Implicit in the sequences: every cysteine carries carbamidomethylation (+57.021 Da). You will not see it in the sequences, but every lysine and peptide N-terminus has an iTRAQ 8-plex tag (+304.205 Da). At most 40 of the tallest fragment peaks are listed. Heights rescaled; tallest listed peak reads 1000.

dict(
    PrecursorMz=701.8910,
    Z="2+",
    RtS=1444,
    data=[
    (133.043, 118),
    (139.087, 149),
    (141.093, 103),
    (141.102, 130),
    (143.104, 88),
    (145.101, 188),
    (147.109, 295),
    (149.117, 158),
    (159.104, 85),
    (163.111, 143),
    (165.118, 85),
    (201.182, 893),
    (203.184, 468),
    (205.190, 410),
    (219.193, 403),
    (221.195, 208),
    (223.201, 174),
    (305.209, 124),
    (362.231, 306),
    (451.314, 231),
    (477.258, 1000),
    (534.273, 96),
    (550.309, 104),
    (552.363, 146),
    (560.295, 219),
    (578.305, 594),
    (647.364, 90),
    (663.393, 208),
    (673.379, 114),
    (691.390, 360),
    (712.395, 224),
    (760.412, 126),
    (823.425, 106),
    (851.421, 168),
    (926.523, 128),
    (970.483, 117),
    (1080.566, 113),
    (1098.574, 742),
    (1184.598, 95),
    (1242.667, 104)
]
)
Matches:
  GDTICTK, very strong
Mods: only the fixed ones | Monoisotopic mass: 1401.7747 Da | Matched intensity: 43% | Bonds covered: 6 of 6 | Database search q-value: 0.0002 | Residues whose order the peaks leave open: none
Peak labels: immonium C(cam) = 133.04; intact tag = 305.21; b1 = 362.23; y1 = 451.31; b2 = 477.26; a3 = 550.31; y2 = 552.36; b3-H2O = 560.30; b3 = 578.31; a4 = 663.39; b4-H2O = 673.38; b4 = 691.39; y3 = 712.40; a5 = 823.43; b5 = 851.42; y5 = 926.52

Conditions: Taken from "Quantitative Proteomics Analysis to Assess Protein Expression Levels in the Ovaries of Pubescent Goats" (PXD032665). Material from Capra hircus was analysed. Experimental condition: strain: Anhui white goat; material: ovary; itraq mix: prepubertal and pubertal ovaries. Digestion: trypsin. Measurements were performed with Q Exactive HF as the instrument.